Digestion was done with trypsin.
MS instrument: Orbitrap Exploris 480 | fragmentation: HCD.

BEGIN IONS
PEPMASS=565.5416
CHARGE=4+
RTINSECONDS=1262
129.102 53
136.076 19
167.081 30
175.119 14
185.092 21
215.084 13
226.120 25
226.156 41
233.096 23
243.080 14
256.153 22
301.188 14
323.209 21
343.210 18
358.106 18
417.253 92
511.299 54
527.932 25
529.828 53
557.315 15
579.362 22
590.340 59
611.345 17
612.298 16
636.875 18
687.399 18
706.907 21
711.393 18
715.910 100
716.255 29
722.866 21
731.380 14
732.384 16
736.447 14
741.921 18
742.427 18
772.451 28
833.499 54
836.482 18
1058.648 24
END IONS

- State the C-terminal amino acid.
  R, that is, arginine.

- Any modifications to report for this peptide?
  No, nothing to report.

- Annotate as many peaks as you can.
  y1+ +R at 175.119 | y3+ +PA at 343.210 | y5+ +PA at 511.299 | y5++ at 256.153 | y7+ +PK at 736.447 | y8+ +P at 833.499 | y8++ at 417.253 | y10+ +PK at 1058.648 | y10++ at 529.828 | y11++ +V at 579.362 | y12++ +D at 636.875 | y13++ +T at 687.399 | y14++ +G at 715.910 | y15++ +I at 772.451 | y17++ +GA at 836.482 | y18+++ +P at 590.340 | b7+ at 716.255 | y14-H2O++ at 706.907 | b2-H2O+ at 243.080 | b3-H2O+ at 358.106 | a2+ at 233.096 | internal-PGA at 226.120 | internal-PK at 226.156 | internal-PKP at 323.209

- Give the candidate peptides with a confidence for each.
  EMDDPGAIGTDVPKPPKPAPAR
How sure: confident, 99%